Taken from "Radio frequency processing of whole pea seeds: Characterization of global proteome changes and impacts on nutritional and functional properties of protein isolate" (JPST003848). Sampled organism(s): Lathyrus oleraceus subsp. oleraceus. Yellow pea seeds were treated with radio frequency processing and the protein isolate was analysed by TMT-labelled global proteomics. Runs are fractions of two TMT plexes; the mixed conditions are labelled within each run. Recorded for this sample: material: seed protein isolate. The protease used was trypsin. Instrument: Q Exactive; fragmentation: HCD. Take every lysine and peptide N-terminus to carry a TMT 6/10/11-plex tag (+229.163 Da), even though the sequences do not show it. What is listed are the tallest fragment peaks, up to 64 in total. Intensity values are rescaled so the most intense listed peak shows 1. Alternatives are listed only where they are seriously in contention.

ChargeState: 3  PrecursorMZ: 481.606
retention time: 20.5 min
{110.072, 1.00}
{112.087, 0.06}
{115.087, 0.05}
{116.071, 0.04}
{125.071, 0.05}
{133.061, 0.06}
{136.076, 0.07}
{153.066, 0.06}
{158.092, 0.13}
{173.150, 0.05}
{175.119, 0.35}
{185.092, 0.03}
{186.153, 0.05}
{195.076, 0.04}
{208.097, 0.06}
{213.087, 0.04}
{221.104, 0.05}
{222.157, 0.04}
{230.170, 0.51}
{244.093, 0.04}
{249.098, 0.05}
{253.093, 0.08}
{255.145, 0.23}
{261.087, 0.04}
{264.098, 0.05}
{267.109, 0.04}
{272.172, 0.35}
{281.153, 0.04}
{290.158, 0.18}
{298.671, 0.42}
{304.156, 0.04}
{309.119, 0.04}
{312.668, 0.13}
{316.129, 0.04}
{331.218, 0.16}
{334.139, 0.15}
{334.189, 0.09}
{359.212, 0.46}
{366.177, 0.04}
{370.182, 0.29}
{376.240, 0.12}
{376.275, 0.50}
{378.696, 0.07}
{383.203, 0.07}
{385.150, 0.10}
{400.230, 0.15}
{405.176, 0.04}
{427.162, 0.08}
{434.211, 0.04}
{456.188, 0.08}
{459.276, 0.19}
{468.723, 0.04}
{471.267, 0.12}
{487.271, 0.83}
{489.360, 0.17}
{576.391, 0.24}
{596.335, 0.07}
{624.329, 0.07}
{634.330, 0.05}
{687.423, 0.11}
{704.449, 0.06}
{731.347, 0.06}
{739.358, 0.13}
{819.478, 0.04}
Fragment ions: 110.07 = immonium H; 230.17 = tag ion; 244.09 = internal-DQ; 253.09 = internal-HD; 304.16 = b3-NH3++; 312.67 = b3++; 331.22 = a1; 359.21 = b1; 370.18 = b4++; 376.28 = y1; 434.21 = b5++; 459.28 = a2; 468.72 = b6-H2O++; 487.27 = b2; 489.36 = y2; 576.39 = y3; 596.34 = a3; 624.33 = b3; 687.42 = y4-NH3; 704.45 = y4; 739.36 = b4; 819.48 = y5
ID: EQHDQSLK
Conf.: very strong, 99%
PTMs: only the fixed ones; Monoisotopic mass: 1441.7931 Da; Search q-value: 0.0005; Protein: DUF7733 domain-containing protein (KIW84_065345, A0A9D5AA18); Observed mass: 1441.796 Da; Order not shown by the fragments: none